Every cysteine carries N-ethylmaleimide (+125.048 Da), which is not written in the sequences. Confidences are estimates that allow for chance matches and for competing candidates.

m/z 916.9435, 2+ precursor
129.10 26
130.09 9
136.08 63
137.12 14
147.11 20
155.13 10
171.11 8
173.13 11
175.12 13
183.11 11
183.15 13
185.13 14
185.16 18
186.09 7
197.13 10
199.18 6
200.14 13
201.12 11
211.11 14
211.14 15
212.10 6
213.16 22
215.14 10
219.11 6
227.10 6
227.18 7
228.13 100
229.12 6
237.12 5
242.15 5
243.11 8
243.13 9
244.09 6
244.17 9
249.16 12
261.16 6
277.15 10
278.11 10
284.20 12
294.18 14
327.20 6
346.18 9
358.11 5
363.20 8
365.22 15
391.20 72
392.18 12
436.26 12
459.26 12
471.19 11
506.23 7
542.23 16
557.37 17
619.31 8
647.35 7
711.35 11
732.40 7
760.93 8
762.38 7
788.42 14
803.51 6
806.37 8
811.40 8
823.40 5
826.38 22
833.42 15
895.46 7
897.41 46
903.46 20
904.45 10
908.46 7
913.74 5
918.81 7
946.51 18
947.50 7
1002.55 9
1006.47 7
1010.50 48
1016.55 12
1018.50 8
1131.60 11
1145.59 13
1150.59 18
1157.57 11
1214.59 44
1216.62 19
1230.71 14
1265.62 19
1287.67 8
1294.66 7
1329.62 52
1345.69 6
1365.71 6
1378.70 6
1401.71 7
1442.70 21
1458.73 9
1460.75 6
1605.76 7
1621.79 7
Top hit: LNYLDGFLADM(ox)QAAFK
P(correct): 0.90
Mass error: -4.9 ppm
Explained intensity: 58%
Backbone bonds with an ion: 13 of 15
Observed mass: 1831.872 Da
Residues whose order the peaks leave open: L1-N2, M11-Q12
Ion assignments:
129.10: y1-H2O
130.09: y1-NH3
136.08: imm(Y)
147.11: y1
185.13: internal LA
200.14: a2
201.12: internal LD-CO
211.11: b2-NH3
219.11: internal AF
228.13: b2
229.12: internal LD
261.16: internal FL
277.15: y2-NH3
278.11: internal NY
294.18: y2
363.20: a3
365.22: y3
391.20: b3
392.18: internal YLD
436.26: y4
506.23: internal NYLD
619.31: b5
647.35: y6-CH4SO
711.35: y6
762.38: y7-CH4SO
806.37: b7-NH3
823.40: b7
826.38: y7
833.42: y8-CH4SO
897.41: y8
946.51: y9-CH4SO
1010.50: y9
1150.59: y11-CH4SO
1157.57: y10
1214.59: y11
1265.62: y12-CH4SO
1329.62: y12
1378.70: y13-CH4SO
1442.70: y13
1605.76: y14

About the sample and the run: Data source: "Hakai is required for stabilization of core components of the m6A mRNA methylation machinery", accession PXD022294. Organism(s): Drosophila melanogaster. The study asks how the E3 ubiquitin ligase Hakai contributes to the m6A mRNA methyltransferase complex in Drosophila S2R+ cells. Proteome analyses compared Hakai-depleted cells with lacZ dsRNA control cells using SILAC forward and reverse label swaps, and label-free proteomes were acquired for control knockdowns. Experimental condition: strain: S2R+; material: cells; silac mix: Hakai knockdown (heavy) vs lacZ control knockdown (light), forward. Proteolysis was carried out with trypsin. The mass spectrometer used was Q Exactive Plus, with HCD as the fragmentation method.